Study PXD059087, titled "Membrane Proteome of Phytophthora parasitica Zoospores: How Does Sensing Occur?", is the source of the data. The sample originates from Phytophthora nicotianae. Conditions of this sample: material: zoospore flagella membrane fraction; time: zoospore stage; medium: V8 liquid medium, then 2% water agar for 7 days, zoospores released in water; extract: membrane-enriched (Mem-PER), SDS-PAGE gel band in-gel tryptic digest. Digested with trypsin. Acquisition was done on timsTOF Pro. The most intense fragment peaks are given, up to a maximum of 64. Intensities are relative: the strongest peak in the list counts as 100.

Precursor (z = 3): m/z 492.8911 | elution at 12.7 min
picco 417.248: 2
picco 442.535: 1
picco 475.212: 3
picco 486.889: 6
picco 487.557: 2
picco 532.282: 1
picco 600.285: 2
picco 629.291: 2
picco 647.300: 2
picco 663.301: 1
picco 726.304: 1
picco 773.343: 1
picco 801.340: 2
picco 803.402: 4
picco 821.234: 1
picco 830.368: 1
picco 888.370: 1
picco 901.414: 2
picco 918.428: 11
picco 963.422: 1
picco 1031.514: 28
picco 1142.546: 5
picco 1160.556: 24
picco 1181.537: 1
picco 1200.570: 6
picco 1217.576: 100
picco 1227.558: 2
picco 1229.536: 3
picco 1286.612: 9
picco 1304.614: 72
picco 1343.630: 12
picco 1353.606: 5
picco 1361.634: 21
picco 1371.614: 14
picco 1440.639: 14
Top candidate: DGSGELDRDDLER
Conf.: 0.99
Formula: C57H93N19O27
Calculated mass: 1475.6488 Da
Error: +1.8 ppm
Bond coverage: 9 of 12
Measured neutral mass: 1475.651 Da
Residues whose order the peaks leave open: L11-R13
Annotation: 417.248 y3; 647.300 y5; 803.402 y6; 918.428 y7; 1031.514 y8; 1160.556 y9; 1217.576 y10; 1304.614 y11; 1361.634 y12; 830.368 b8; 629.291 y5-18; 901.414 y7-17; 1142.546 y9-18; 600.285 y10-18^2+; 1286.612 y11-18; 1343.630 y12-18; 486.889 precursor-18^3+